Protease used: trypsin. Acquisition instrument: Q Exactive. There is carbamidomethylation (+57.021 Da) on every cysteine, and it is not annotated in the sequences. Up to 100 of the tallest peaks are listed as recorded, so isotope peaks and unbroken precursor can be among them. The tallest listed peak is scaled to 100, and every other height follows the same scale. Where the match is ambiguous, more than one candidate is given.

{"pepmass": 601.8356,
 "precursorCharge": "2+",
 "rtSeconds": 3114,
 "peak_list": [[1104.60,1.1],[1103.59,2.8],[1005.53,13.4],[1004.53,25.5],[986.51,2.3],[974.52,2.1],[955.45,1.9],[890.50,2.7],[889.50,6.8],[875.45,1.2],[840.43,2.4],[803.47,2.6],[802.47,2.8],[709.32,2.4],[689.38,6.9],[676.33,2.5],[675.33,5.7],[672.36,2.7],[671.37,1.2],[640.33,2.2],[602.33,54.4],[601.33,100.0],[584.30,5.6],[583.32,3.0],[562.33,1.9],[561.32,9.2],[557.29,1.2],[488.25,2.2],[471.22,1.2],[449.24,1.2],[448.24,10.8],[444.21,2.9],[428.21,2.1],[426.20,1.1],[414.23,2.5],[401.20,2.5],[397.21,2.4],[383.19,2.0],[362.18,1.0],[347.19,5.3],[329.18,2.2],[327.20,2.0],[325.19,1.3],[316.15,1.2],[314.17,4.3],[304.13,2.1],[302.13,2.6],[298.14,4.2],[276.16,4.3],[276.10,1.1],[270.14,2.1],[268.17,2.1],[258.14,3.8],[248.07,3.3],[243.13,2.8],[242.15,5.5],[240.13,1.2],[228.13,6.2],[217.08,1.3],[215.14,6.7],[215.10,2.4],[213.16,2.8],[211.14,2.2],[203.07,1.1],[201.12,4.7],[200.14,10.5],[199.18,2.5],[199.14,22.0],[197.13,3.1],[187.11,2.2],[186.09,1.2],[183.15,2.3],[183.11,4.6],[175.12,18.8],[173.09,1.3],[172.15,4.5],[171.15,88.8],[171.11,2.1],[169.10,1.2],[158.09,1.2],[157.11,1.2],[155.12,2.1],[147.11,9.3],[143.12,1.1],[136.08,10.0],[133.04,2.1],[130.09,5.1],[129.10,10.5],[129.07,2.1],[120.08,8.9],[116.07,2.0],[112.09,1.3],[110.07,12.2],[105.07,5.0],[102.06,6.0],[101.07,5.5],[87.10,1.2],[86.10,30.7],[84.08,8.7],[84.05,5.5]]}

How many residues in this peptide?
It contains 11 residues.

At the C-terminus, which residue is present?
Lysine, i.e. K.

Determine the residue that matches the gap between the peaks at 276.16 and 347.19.
Subtraction gives 71.03, which matches the residue mass of alanine (A) (71.04).

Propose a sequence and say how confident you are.
VVDSLQLTAEK, 0.99

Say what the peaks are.
84.05 imm(E-H2O)
84.08 imm(K-NH3)
86.10 imm(L/I)
87.10 imm(L/I)+i
101.07 imm(Q)
102.06 imm(E)
129.10 y1-H2O
130.09 y1-NH3
147.11 y1
171.15 a2
172.15 a2+i
173.09 int TA
183.11 int SL-H2O
187.11 int VD-CO
197.13 int LT-H2O
199.14 b2
201.12 int SL
203.07 int DS
215.10 int VD
215.14 int LT
242.15 int LQ
258.14 y2-H2O
276.16 y2
298.14 int DSL-H2O
302.13 int VDS
314.17 b3
316.15 int DSL
329.18 y3-H2O
347.19 y3
383.19 b4-H2O
401.20 b4
414.23 int QLTA
444.21 int DSLQ
448.24 y4
449.24 y4+i
561.32 y5
562.33 y5+i
671.37 y6-H2O
672.36 y6-NH3
689.38 y6
802.47 y7
803.47 y7+i
889.50 y8
890.50 y8+i
986.51 y9-H2O
1004.53 y9
1005.53 y9+i
1103.59 y10
1104.60 y10+i

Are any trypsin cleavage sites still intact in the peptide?
The peptide contains none.

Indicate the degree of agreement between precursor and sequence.
Calculation gives m/z 601.8350, hence an error of +1.0 ppm.

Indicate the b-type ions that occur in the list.
b2, b3 and b4.